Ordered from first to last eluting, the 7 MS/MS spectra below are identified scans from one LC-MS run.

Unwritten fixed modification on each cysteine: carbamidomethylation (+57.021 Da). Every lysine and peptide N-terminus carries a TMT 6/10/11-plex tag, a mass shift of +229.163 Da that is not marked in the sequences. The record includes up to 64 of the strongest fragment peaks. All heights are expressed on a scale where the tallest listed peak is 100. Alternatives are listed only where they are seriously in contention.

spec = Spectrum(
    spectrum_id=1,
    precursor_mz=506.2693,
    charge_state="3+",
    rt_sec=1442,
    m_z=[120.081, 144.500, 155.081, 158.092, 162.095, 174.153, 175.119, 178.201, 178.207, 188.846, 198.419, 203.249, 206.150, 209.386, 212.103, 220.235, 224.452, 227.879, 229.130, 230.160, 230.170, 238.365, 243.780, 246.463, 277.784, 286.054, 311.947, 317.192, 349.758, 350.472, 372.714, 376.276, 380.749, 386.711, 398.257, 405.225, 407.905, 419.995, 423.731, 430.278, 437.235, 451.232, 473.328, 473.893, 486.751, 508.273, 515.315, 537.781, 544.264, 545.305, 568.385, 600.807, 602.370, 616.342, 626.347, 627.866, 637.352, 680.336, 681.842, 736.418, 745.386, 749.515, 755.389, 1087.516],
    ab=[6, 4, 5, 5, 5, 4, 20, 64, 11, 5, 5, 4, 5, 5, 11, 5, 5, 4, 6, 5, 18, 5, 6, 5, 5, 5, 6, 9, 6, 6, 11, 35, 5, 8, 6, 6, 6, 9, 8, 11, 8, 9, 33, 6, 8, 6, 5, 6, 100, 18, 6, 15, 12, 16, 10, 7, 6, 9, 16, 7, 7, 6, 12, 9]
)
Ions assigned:
158.092  y1-NH3
175.119  y1
229.130  y2-NH3
230.170  whole tag
317.192  y3
386.711  b4++
430.278  y4
451.232  b5++
486.751  b6++
515.315  b2
544.264  b7++
545.305  y5
600.807  b8++
616.342  y6
626.347  b3-NH3
745.386  y7
755.389  b4-NH3
1087.516  b7
ID: REQEEADIAAR, firm, 99%
Mods: only the fixed ones
Elemental formula: C59[13C]4H106N19[15N]O23
Precursor error: +1.1 ppm
Measured neutral mass: 1515.786 Da

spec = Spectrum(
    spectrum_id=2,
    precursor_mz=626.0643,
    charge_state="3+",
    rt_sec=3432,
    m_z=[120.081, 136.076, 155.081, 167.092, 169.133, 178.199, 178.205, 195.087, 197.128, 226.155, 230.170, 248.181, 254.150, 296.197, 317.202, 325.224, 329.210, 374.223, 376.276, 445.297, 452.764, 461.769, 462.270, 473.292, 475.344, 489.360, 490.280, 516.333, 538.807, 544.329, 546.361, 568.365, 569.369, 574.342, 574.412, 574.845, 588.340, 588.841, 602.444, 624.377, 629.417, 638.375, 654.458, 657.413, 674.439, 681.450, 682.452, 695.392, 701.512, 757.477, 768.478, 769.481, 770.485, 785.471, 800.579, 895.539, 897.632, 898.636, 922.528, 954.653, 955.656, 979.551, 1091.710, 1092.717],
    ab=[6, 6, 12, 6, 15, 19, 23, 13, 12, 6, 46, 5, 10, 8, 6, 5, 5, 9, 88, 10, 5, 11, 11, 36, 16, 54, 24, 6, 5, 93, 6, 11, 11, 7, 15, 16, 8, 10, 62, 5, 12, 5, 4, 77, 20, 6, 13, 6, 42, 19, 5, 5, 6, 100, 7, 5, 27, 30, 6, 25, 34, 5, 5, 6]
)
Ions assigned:
155.081  int(GP)
167.092  int(HG-CO)
169.133  int(PV-CO)
195.087  int(HG)
197.128  int(PV)
230.170  whole tag
254.150  int(GPV)
296.197  int(PVV)
317.202  b1
374.223  b2
376.276  y1
445.297  a3
452.764  b7-H2O++
461.769  b7++
462.270  b7++ isotope
473.292  b3
489.360  y2
490.280  b8++
516.333  a4
538.807  b9++
544.329  b4
546.361  y8++
588.340  b10++
588.841  b10++ isotope
602.444  y3
629.417  a5
657.413  b5
701.512  y4
757.477  a6
785.471  b6
800.579  y5
897.632  y6
898.636  y6 isotope
922.528  b7
954.653  y7
979.551  b8
1091.710  y8
1092.717  y8 isotope
ID: SGVALQHGPVVLLK, firm, 99%
Mods: only the fixed ones
Elemental formula: C81[13C]8H152N20[15N]2O21
Precursor error: -0.0 ppm
Measured neutral mass: 1875.171 Da

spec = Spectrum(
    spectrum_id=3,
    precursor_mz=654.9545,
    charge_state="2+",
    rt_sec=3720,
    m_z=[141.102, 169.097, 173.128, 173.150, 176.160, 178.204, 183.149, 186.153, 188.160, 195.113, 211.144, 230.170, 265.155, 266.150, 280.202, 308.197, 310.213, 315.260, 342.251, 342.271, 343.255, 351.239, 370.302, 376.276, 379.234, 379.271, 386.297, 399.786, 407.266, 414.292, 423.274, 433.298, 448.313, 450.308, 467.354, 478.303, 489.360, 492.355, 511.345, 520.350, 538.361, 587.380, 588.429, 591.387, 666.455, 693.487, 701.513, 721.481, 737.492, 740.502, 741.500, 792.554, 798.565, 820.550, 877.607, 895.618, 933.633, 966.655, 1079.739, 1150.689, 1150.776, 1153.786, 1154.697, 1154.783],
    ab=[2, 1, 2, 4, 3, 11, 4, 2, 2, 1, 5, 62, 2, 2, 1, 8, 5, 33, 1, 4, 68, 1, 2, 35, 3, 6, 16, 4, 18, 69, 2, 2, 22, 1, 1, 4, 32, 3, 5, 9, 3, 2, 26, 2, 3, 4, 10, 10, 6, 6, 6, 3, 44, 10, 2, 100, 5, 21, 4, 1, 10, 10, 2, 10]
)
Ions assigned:
141.102  int(AP-CO)
169.097  int(AP)
183.149  int(PL-CO)
195.113  int(PP)
211.144  int(PL)
230.170  whole tag
266.150  int(APP)
308.197  int(PPL)
310.213  int(PLV)
315.260  a1
343.255  b1
376.276  y1
379.234  int(APPL)
386.297  a2
399.786  y5++
407.266  int(PPLV)
414.292  b2
448.313  y6++
489.360  y2
511.345  b3
520.350  int(PPLVI)
588.429  y3
693.487  a5
701.513  y4
721.481  b5
792.554  a6
798.565  y5
820.550  b6
895.618  y6
933.633  b7
966.655  y7
ID: LAPPLVIK, firm, 99%
Mods: only the fixed ones
Elemental formula: C58[13C]8H115N11[15N]2O13
Precursor error: -0.1 ppm
Measured neutral mass: 1307.894 Da

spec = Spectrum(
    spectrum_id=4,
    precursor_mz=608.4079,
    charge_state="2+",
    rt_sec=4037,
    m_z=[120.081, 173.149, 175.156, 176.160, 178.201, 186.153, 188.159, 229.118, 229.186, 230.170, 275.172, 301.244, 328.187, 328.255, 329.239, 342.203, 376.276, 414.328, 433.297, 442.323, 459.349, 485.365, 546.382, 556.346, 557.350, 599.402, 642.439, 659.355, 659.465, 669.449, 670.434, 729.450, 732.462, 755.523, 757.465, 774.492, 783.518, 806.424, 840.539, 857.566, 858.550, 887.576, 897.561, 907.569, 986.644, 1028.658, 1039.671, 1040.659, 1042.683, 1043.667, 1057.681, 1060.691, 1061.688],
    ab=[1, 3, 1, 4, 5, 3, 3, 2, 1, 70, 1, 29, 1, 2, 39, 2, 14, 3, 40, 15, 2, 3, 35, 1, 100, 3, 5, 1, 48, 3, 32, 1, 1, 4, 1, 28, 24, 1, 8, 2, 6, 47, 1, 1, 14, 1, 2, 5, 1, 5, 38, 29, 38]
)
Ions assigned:
229.118  int(LD)
230.170  whole tag
301.244  a1
329.239  b1
342.203  int(LDI)
376.276  y1
414.328  a2
433.297  y2
442.323  b2
546.382  y3
557.350  b3
599.402  parent-H2O++
642.439  y4-NH3
659.465  y4
670.434  b4
755.523  a5
757.465  y5-NH3
774.492  y5
783.518  b5
840.539  b6
887.576  y6
ID: VLDILGK, firm, 99%
Mods: only the fixed ones
Elemental formula: C51[13C]8H104N10[15N]2O14
Precursor error: +0.7 ppm
Measured neutral mass: 1214.801 Da

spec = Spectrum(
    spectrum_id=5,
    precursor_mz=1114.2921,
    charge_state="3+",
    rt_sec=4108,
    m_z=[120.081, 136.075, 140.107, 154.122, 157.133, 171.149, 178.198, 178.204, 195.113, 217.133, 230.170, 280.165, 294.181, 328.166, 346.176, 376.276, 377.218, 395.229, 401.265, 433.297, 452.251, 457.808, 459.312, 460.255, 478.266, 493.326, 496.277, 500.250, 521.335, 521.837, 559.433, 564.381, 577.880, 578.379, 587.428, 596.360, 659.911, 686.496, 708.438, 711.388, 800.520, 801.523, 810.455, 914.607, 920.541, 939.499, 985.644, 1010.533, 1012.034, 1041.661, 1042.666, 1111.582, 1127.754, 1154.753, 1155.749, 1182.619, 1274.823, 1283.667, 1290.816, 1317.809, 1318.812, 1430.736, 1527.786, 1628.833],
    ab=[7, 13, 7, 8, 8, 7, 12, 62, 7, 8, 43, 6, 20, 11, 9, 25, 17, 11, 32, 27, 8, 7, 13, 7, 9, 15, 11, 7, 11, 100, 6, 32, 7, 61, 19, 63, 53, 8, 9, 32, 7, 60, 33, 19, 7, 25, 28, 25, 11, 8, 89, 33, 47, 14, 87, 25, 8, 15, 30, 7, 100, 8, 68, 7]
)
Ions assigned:
120.081  F immonium
136.075  Y immonium
195.113  int(PP)
230.170  whole tag
294.181  int(PPV)
328.166  int(TPF-H2O)
346.176  int(TPF)
376.276  y1
395.229  int(PPVT)
401.265  b3++
433.297  y2
457.808  b4++
493.326  b5++
496.277  int(PPVTT)
521.837  b6++
559.433  a1
578.379  b7++
587.428  b1
596.360  y3
659.911  b8++
686.496  b2
708.438  b9++
711.388  y4
801.523  b3
810.455  y5
914.607  b4
939.499  y6
985.644  b5
1010.533  y7
1012.034  y17++
1042.666  b6
1111.582  y8
1127.754  a7
1155.749  b7
1182.619  y9
1283.667  y10
1290.816  a8
1318.812  b8
1430.736  y11
1527.786  y12
1628.833  y13
ID: KVDIAGIYPPVTTPFTATAEVDYGK, firm, 99%
Mods: only the fixed ones
Elemental formula: C147[13C]12H249N30[15N]3O44
Precursor error: -0.9 ppm
Measured neutral mass: 3339.854 Da

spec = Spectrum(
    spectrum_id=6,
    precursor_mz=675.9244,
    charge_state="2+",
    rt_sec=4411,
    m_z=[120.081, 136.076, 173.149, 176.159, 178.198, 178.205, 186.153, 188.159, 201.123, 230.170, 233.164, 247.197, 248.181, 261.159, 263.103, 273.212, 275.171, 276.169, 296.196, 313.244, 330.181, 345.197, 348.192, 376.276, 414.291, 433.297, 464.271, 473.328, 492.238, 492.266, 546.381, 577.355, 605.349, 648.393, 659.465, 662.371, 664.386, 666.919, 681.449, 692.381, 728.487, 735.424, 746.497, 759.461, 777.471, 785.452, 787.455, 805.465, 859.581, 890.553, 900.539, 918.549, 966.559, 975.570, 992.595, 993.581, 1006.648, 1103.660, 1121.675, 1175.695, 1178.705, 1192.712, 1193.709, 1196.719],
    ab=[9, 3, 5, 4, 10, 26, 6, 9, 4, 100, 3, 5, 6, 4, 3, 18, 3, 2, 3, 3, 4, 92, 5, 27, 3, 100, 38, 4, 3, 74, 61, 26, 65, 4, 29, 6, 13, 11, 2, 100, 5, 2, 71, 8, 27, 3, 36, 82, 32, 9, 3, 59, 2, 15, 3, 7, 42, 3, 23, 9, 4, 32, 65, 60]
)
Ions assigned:
120.081  F immonium
201.123  int(LS)
230.170  whole tag
233.164  int(FL-CO)
261.159  int(FL)
330.181  int(FLS-H2O)
345.197  b1
348.192  int(FLS)
376.276  y1
433.297  y2
464.271  a2
492.266  b2
546.381  y3
577.355  a3
605.349  b3
659.465  y4
664.386  a4
666.919  parent-H2O++
692.381  b4
728.487  y5-H2O
746.497  y5
777.471  a5
787.455  b5-H2O
805.465  b5
859.581  y6
890.553  a6
900.539  b6-H2O
918.549  b6
975.570  b7
1006.648  y7
ID: DFLSLIGK, firm, 99%
Mods: only the fixed ones
Elemental formula: C58[13C]8H109N11[15N]2O16
Precursor error: +1.3 ppm
Measured neutral mass: 1349.834 Da

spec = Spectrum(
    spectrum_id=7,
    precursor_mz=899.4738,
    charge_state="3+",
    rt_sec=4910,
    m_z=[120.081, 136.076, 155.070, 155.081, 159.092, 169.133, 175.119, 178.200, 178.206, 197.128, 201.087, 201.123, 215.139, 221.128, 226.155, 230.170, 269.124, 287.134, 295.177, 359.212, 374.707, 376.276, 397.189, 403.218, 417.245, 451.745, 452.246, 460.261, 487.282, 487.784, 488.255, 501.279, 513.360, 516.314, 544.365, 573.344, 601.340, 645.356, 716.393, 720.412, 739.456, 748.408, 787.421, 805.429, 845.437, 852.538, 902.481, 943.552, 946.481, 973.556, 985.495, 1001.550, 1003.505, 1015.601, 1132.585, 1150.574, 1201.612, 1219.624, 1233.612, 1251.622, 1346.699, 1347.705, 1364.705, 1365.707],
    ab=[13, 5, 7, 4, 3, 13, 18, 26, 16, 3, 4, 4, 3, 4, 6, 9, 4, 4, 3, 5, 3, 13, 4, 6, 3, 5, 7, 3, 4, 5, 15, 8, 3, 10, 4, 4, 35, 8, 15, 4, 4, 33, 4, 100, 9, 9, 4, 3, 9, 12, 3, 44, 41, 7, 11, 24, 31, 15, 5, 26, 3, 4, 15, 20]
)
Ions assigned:
120.081  F immonium
155.081  int(GP)
169.133  int(PV-CO)
175.119  y1
197.128  int(PV)
201.087  int(EA)
201.123  int(SI)
215.139  int(LT)
230.170  whole tag
287.134  y2-NH3
359.212  b1
417.245  y3
460.261  a2
488.255  b2
516.314  y4
573.344  a3
601.340  b3
645.356  y5
716.393  y6
720.412  a4
748.408  b4
787.421  b5-H2O
805.429  b5
845.437  y7
902.481  b6
946.481  y8
973.556  a7
985.495  y9-H2O
1001.550  b7
1003.505  y9
1132.585  b8
1150.574  y10
1201.612  b9-H2O
1219.624  b9
1233.612  y11-H2O
1251.622  y11
1346.699  y12-H2O
1347.705  y12-H2O isotope
1364.705  y12
1365.707  y12 isotope
ID: EEIFGPVMSILTFGTEAEVLER, firm, 99%
Mods: only the fixed ones
Elemental formula: C119[13C]4H195N26[15N]O38S
Precursor error: +0.5 ppm
Measured neutral mass: 2695.400 Da

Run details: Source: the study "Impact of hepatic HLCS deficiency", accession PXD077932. The sample derives from Mus musculus. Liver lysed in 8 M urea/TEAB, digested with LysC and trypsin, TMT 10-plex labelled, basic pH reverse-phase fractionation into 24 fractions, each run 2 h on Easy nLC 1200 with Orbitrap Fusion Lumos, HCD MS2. Recorded for this sample: run type: fraction series; material: liver; genotype: Hlcs floxed; time: 24 h fasted; tmt mix: eGFP-injected control and iCre-injected Hlcs liver knockout; fraction: 12. Peptides were generated by digestion with trypsin. How were the spectra acquired? On Orbitrap Fusion Lumos, using HCD.